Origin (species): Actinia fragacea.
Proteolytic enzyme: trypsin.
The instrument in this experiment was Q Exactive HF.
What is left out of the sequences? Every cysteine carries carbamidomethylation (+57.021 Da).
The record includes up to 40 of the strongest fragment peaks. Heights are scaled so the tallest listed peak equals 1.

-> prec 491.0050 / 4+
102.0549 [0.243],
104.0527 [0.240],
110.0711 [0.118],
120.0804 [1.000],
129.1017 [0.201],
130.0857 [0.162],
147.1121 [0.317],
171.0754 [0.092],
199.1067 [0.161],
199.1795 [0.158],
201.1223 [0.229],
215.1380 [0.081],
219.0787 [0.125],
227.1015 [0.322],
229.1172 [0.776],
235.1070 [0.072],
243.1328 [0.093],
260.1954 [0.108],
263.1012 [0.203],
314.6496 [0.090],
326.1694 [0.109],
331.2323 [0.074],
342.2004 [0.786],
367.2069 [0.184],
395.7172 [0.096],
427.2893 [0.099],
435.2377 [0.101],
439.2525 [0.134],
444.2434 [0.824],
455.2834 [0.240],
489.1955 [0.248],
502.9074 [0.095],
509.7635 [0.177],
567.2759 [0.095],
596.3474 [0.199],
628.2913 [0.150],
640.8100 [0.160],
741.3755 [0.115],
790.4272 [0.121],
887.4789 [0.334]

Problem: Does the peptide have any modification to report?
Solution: No reportable modification.

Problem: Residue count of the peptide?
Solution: Its length is 18 residues.

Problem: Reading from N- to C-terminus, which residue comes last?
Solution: Lysine, i.e. K.

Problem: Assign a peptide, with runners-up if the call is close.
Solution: VEIIPEFDMPGHGHAAIK (very high)

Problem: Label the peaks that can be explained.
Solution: 102.0549 imm. E; 104.0527 imm. M; 110.0711 imm. H; 120.0804 imm. F; 129.1017 y1-H2O; 130.0857 y1-NH3; 147.1121 y1; 199.1067 internal PE-CO; 201.1223 a2; 215.1380 internal EI-CO; 227.1015 internal PE; 229.1172 b2; 235.1070 internal FD-CO; 243.1328 internal EI; 260.1954 y2; 263.1012 internal FD; 331.2323 y3; 342.2004 b3; 367.2069 y7 2+; 395.7172 y8 2+; 427.2893 a4; 444.2434 y9 2+; 455.2834 b4; 489.1955 internal PEFD; 502.9074 y14 3+; 509.7635 y10 2+; 567.2759 y11 2+; 596.3474 y6; 640.8100 y12 2+; 790.4272 y8; 887.4789 y9